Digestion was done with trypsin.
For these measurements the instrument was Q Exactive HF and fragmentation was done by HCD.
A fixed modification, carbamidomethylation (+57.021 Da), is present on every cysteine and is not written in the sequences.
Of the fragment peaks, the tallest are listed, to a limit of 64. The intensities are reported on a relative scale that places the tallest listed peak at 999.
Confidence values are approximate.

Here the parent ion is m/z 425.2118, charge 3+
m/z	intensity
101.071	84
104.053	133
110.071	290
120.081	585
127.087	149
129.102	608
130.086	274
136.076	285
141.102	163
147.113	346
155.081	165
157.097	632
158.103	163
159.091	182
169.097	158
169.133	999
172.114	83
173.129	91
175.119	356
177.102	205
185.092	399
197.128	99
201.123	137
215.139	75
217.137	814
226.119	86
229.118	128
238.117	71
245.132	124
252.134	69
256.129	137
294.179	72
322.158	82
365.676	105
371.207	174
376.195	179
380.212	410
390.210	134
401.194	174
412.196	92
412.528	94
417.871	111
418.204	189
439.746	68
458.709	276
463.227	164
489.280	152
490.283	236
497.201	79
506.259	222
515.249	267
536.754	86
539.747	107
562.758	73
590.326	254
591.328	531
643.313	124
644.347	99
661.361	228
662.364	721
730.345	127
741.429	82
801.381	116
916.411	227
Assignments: 147.113: y1 +K, 506.259: y5, 643.313: y6 +H, 322.158: y6++, 730.345: y7 +S, 365.676: y7++, 801.381: y8 +A, 401.194: y8++, 916.411: y9 +D, 458.709: y9++, 515.249: y10++ +I, 245.132: b2 +LM, 129.102: y1-H2O, 130.086: y1-NH3, 217.137: a2, 104.053: imm. M, 110.071: imm. H
Likeliest peptide: LMIDASHANSSK
How sure: 99%
Mods: none
Chemical formula: C52H88N16O19S
Theoretical neutral mass: 1272.6132 Da
Backbone bonds with an ion: 7 of 11
Measured neutral mass: 1272.614 Da